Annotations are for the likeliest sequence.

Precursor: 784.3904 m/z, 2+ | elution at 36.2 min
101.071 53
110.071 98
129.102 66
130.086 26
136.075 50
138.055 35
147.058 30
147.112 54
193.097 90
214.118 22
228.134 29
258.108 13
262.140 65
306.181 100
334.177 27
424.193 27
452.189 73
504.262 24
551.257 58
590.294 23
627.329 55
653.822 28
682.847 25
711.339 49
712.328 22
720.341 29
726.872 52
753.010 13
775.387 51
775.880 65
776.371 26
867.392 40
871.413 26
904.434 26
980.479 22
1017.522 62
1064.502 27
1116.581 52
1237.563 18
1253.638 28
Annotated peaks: y1 (147.112), y2 (262.140), y4 (504.262), y6 (775.387), y7 (904.434), y8 (1017.522), y9 (1116.581), y10 (1253.638), y10^2 (627.329), y12^2 (726.872), b4 (452.189), b5 (551.257), b9 (1064.502), b11^2 (653.822), b12^2 (711.339), y1-H2O (129.102), y1-NH3 (130.086), y11-NH3^2 (682.847), b7-NH3 (776.371), a4 (424.193), parent-NH3^2 (775.880), imm Q (101.071), imm H (110.071)
Candidates: {"DAQHVLERDLEDK": "high, 99%"}
Modified residues: none
Theoretical neutral mass: 1566.7638 Da
Explained intensity: 65%
Backbone bonds with an ion: 9 of 12
Organism: Homo sapiens
Precursor neutral mass: 1566.766 Da
Stretches of unproven order: A2-Q3, R8-D9, L10-E11

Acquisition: The biological source of the sample is Homo sapiens. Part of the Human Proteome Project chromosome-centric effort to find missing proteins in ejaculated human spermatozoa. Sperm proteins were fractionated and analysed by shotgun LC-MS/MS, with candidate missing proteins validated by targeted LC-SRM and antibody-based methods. Sample conditions: material: ejaculated spermatozoa. The protease here was trypsin. Fragmentation was carried out by HCD.